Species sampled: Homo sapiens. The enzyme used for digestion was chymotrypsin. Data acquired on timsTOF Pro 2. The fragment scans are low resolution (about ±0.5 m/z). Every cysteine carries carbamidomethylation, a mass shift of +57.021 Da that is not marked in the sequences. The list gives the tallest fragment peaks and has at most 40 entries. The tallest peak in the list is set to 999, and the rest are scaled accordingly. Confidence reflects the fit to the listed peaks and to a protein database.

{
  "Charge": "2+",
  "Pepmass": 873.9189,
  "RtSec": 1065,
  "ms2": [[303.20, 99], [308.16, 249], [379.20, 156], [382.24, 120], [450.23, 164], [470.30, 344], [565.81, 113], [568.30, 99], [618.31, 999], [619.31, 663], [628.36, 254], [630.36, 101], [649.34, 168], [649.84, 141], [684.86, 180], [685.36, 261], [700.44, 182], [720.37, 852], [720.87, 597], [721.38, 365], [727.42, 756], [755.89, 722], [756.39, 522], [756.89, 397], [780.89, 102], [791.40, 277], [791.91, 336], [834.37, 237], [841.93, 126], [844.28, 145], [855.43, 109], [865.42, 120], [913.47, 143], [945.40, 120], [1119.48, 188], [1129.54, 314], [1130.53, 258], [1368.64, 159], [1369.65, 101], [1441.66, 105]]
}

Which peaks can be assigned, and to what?
y3 at 308.16, y4 at 379.20, y5 at 450.23, b4 at 470.30, y7 at 618.31, b6 at 628.36, b13++ at 649.34, b14++ at 684.86, b15++ at 720.37, b7 at 727.42, b16++ at 755.89, b17++ at 791.40, y9 at 834.37, b9 at 913.47, y10-H2O at 945.40, y12 at 1119.48, b11 at 1129.54, b11 M+1 at 1130.53, b14 at 1368.64, b14 M+1 at 1369.65

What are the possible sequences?
RALESAVGESEPAAAAAM(ox)
Confidence: secure

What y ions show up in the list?
y3, y4, y5, y7, y9 and y12.